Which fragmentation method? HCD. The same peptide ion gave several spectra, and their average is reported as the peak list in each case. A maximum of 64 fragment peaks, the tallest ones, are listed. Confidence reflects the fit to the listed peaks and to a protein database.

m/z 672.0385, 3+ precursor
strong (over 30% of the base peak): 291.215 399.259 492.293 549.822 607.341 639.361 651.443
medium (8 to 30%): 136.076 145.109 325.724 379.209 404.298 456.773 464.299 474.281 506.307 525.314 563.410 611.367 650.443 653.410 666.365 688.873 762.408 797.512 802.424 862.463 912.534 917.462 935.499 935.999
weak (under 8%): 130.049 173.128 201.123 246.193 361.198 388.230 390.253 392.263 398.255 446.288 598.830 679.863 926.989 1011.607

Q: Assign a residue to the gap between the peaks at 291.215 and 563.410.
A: The gap equals 272.195 and corresponds to lysine (K) with an iTRAQ 4-plex tag, which has a residue mass of 272.197.

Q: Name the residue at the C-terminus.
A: K, lysine.

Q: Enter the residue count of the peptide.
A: 13 residues in total.

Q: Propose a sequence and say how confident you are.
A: [iTRAQ4plex]-FSLFYNSVDFSK[iTRAQ4plex]K[iTRAQ4plex] [confident, 99%]

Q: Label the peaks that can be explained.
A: 136.08: immonium Y; 145.11: whole tag; 173.13: internal SL-CO; 201.12: internal SL; 291.22: y1; 325.72: y3^2; 361.20: b2-H2O; 379.21: b2; 390.25: y4-H2O^2; 399.26: y4^2; 456.77: y5^2; 464.30: a3; 474.28: b3-H2O; 492.29: b3; 506.31: y6^2; 549.82: y7^2; 563.41: y2; 611.37: a4; 639.36: b4; 650.44: y3; 666.37: parent-NH3^3; 679.86: y9-NH3^2; 797.51: y4; 802.42: b5; 912.53: y5; 1011.61: y6

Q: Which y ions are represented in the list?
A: y1, y2, y3, y4, y5, y6 and y7.

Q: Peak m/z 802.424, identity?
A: The ion at m/z 802.424 is b5, corresponding to the first 5 residues (FSLFY), charge 1+.

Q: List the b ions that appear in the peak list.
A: b2, b3, b4 and b5.